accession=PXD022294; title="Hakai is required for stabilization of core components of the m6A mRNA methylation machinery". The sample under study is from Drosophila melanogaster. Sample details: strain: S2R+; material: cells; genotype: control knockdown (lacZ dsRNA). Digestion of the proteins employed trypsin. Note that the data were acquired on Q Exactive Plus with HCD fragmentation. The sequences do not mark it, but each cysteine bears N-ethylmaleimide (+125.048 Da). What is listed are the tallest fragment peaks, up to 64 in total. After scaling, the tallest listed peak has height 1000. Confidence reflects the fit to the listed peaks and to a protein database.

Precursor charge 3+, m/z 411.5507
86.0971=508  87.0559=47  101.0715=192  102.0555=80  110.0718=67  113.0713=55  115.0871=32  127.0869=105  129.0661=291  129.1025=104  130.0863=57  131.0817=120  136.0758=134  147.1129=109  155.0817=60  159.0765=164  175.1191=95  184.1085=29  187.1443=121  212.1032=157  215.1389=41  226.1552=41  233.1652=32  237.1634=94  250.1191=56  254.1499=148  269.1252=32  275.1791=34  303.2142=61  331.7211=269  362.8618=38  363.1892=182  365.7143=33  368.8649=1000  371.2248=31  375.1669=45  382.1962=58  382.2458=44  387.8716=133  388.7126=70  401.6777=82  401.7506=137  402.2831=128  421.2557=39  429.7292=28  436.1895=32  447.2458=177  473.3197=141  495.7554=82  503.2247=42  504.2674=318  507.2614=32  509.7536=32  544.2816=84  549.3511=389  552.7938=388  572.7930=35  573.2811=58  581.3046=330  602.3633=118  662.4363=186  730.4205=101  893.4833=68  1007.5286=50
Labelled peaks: 86.0971 is immonium L/I, 87.0559 is immonium N, 101.0715 is a2, 102.0555 is immonium E, 127.0869 is int. GP-CO, 129.0661 is b2, 129.1025 is y1-H2O, 130.0863 is y1-NH3, 136.0758 is immonium Y, 147.1129 is y1, 155.0817 is int. GP, 184.1085 is int. PN-CO, 212.1032 is int. PN, 237.1634 is y4++, 269.1252 is int. GPN, 303.2142 is y2, 365.7143 is y6++, 368.8649 is y9+++, 375.1669 is int. PNY, 387.8716 is y10+++, 447.2458 is y7++, 473.3197 is y4, 495.7554 is y8-NH3++, 503.2247 is b5, 504.2674 is y8++, 544.2816 is y9-NH3++, 552.7938 is y9++, 572.7930 is y10-NH3++, 581.3046 is y10++, 602.3633 is y5, 730.4205 is y6, 893.4833 is y7, 1007.5286 is y8
What it could be: {"AGPNYQEGLRK": "high"}
Mods: none; Elemental formula: C53H85N17O17; Calculated mass: 1231.6309 Da; Error: -0.5 ppm; Intensity explained: 65%; Bond coverage: 9 of 10; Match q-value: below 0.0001; Precursor neutral mass: 1231.630 Da; Order not shown by the fragments: G8-L9